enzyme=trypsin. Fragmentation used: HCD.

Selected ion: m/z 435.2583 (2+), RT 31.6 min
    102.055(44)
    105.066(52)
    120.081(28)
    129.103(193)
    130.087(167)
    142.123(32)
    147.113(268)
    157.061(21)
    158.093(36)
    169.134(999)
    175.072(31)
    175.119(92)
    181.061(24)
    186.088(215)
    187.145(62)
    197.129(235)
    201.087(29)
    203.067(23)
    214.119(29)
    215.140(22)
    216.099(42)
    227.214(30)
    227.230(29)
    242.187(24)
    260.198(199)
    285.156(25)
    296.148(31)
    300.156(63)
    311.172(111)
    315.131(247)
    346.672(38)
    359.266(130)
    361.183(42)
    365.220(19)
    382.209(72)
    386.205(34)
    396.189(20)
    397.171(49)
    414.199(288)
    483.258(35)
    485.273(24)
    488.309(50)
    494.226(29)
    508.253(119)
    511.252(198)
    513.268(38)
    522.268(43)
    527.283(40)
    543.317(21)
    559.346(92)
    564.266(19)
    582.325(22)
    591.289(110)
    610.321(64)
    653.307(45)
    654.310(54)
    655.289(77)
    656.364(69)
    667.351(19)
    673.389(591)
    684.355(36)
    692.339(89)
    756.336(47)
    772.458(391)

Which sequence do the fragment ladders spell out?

The precursor m/z of 435.2583 at charge 2+ translates to a neutral mass of 868.502 Da.

From the C-terminus, the y series, with water plus one proton (19.018) as its origin:
y1 147.113: +128.095 = K
y2 260.198: +113.085 = L/I
y3 359.266: +99.068 = V
y4 488.309: +129.043 = E
y5 559.346: +71.037 = A
y6 673.389: +114.043 = N
y7 772.458: +99.069 = V
Last y ion to whole peptide (MH+): 97.05 = P

In the b series, reading runs from the N-terminus and begins at a proton (1.007):
b2 197.129: +196.122 = a mass that would fit P + V
b3 311.172: +114.043 = N
b4 382.209: +71.037 = A
b5 511.252: +129.043 = E
b6 610.321: +99.069 = V
Subtract the last b ion from the whole peptide (MH+, less water): 241.18 = a mass that would fit K + L/I

The spectrum matches PVNAEVLK, whose calculated mass is 868.502 Da. The steps do not tell L from I, so the letters chosen there are not shown by the ladders.

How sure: very high, 99%
Marked peaks: a2 169.13, y6 673.39, y7 772.46, internal VNAE 414.20, y1 147.11, internal NAE 315.13, b2 197.13, internal NA 186.09, y2 260.20, b5 511.25, y1-H2O 129.10, y1-NH3 130.09, y3 359.27, b3 311.17, y5 559.35, b4 382.21, y6-NH3 656.36, b6 610.32, internal AEV 300.16, y4 488.31, imm(E) 102.06, internal NA-CO 158.09, a5 483.26, b5-NH3 494.23, internal VN 214.12, internal AE 201.09, internal VNA 285.16, y2-H2O 242.19, a6 582.33